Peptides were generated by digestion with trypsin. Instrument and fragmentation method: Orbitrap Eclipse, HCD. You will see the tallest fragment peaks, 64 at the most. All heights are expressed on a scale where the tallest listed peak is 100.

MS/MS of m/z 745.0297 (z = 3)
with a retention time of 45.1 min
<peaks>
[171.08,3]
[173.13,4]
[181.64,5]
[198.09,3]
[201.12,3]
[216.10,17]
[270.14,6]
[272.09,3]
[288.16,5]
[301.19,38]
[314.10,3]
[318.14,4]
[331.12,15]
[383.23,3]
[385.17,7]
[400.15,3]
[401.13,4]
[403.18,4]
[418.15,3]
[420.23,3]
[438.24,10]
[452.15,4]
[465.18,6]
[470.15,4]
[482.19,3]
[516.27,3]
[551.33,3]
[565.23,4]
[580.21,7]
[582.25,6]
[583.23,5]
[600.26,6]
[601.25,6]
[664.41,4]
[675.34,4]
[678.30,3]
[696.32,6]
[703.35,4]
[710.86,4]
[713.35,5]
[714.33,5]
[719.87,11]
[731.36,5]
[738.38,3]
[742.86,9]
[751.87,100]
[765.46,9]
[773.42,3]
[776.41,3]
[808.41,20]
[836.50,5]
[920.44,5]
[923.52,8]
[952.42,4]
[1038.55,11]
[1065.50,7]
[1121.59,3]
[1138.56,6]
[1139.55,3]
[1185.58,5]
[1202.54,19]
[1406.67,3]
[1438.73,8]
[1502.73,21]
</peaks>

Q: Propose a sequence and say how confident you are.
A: TNDSSLLPGYM(+15.99)DSATLLHPGK 99%

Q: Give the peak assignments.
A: 301.19: y_3+ | 438.24: y_4+ | 551.33: y_5+ | 664.41: y_6+ | 765.46: y_7+ | 383.23: y_7++ | 836.50: y_8+ | 923.52: y_9+ | 1038.55: y_10+ | 1185.58: y_11+ | 703.35: y_13++ | 1502.73: y_14+ | 751.87: y_14++ | 808.41: y_15++ | 216.10: b_2+ | 331.12: b_3+ | 418.15: b_4+ | 731.36: b_7+ | 420.23: y_4-H2O+ | 1121.59: y_11-CH4SO+ | 1438.73: y_14-CH4SO+ | 719.87: y_14-CH4SO++ | 742.86: y_14-H2O++ | 776.41: y_15-CH4SO++ | 198.09: b_2-H2O+ | 314.10: b_3-NH3+ | 400.15: b_4-H2O+ | 401.13: b_4-NH3+ | 600.26: b_6-H2O+ | 601.25: b_6-NH3+ | 713.35: b_7-H2O+ | 714.33: b_7-NH3+ | 173.13: int SL-CO | 201.12: int SL | 270.14: int SSL-H2O | 288.16: int SSL | 318.14: int PGY | 403.18: int DSSL | 465.18: int PGYM(+15.99) | 580.21: int PGYM(+15.99)D

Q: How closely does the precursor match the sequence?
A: Calculated m/z 745.0317 implies an error of -2.7 ppm.

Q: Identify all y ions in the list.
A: y3, y4, y5, y6, y7, y8, y9, y10, y11, y13, y14 and y15.

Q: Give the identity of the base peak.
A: m/z 751.87 = y_14++; the last 14 residues (PGYMDSATLLHPGK), charge 2+.